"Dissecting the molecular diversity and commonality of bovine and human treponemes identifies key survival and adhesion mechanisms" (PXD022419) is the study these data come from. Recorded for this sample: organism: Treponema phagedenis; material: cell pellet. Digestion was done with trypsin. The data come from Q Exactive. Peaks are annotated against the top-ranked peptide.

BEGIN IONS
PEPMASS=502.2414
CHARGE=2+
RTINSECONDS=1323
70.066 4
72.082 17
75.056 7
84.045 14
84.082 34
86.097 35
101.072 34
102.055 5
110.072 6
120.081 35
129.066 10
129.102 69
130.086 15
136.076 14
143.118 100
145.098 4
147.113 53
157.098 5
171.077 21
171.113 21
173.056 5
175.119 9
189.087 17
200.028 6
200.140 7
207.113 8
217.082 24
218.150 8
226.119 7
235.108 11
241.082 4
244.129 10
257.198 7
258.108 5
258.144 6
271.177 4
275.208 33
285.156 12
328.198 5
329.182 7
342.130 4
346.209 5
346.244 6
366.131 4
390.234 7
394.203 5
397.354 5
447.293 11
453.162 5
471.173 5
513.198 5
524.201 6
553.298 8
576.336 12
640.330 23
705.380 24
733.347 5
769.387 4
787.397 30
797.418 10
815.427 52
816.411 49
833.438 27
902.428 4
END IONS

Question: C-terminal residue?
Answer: Lysine (K).

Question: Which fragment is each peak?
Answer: 147.113: y1 +K, 275.208: y2 +K, 390.234: y3 +D, 553.298: y4 +Y, 640.330: y5 +S, 787.397: y6 +F, 394.203: y6^2, 902.428: y7 +D, 217.082: b2 +TD, 129.102: y1-H2O, 130.086: y1-NH3, 257.198: y2-H2O, 769.387: y6-H2O, 189.087: a2, 366.131: internal SYD, 513.198: internal DFSY, 84.082: imm K-NH3, 120.081: imm F, 136.076: imm Y

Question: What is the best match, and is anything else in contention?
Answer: TDFSYDKK
Assignment confidence: secure, 99%
Not ruled out: nothing close

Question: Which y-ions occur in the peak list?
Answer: y1, y2, y3, y4, y5, y6 and y7.